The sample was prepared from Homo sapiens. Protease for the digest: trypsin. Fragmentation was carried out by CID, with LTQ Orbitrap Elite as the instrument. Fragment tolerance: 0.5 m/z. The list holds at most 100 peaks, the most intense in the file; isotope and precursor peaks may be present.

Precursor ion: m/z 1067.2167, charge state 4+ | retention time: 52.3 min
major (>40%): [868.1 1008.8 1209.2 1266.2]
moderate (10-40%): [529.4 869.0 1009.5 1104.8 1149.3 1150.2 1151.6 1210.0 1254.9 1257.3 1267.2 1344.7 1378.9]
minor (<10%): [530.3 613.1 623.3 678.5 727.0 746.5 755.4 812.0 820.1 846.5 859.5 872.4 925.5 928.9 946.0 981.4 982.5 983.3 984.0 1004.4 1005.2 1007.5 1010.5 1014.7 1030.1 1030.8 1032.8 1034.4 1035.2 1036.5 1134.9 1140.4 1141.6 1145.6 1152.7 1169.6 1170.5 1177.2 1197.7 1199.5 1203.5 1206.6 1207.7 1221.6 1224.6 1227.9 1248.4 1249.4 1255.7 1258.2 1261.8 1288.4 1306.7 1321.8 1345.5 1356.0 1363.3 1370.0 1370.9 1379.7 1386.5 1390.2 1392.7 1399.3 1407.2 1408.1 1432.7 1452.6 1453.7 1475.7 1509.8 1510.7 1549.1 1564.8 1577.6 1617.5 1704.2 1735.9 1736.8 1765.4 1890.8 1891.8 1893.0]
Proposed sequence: FSPATHPSEGLEENYC(cam)RNPDNDPQGPWC(cam)YTTDPEKR selected as M+1 (tentative) or FSPATHPSEGLEEN(deam)YC(cam)RNPDNDPQGPWC(cam)YTTDPEKR (doubtful) or FSPATHPSEGLEENYC(cam)RNPDN(deam)DPQGPWC(cam)YTTDPEKR (doubtful) or FSPATHPSEGLEENYC(cam)RN(deam)PDNDPQGPWC(cam)YTTDPEKR (doubtful)
Source protein: Plasminogen (PLG, P00747)
Protein positions: 137-172
Taxon: Homo sapiens
Annotated peaks (top candidate): 868.1 -> y(14)^2; 1266.2 -> b(22)^2; 1009.5 -> y(8); 1257.3 -> b(22)-H2O^2; 529.4 -> y(4); 1254.9 -> y(31)^3; 1344.7 -> y(34)^3; 1151.6 -> b(20)^2; 1104.8 -> y(27)^3; 1378.9 -> b(24)^2; 1407.2 -> b(25)^2; 1010.5 -> y(8) iso1; 846.5 -> y(7); 623.3 -> b(6)-H2O; 1509.8 -> y(12); 1145.6 -> y(19)^2; 1452.6 -> y(11); 1453.7 -> y(11) iso1; 1169.6 -> y(9)